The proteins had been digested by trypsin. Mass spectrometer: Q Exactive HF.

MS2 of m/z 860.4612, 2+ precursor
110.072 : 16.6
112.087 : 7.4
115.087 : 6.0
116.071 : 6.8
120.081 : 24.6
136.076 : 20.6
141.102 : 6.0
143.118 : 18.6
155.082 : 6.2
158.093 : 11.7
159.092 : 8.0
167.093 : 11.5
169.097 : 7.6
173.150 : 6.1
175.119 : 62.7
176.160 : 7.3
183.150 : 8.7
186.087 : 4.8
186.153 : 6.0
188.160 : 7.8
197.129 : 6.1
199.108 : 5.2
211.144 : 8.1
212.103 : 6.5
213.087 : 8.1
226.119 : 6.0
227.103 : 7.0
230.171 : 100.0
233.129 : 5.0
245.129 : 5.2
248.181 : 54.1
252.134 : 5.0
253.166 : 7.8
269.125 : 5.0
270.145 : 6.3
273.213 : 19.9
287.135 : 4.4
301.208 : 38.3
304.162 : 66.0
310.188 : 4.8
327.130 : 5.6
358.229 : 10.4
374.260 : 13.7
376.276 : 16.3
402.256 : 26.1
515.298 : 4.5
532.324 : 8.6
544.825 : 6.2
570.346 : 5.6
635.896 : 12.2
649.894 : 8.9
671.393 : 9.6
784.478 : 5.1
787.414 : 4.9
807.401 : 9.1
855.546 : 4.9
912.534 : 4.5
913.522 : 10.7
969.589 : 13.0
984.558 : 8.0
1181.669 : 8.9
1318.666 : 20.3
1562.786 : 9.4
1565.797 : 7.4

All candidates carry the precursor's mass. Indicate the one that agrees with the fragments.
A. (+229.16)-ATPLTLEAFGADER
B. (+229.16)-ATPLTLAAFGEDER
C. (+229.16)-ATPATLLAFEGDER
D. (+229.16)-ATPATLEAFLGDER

D. b and y ions matched: 5 for A, 5 for B, 8 for C and 11 for D.

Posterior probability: 0.99
Explained peaks:
mz,ion
112.087,immonium R-NH3
120.081,immonium F
158.093,y1-NH3
175.119,y1
230.171,cleaved tag
252.134,int. TPA-H2O
270.145,int. TPA
273.213,a1
287.135,y2-NH3
301.208,b1
304.162,y2
374.260,a2
402.256,b2
570.346,b4
671.393,b5
784.478,b6
807.401,y7
913.522,b7
984.558,b8
1318.666,y12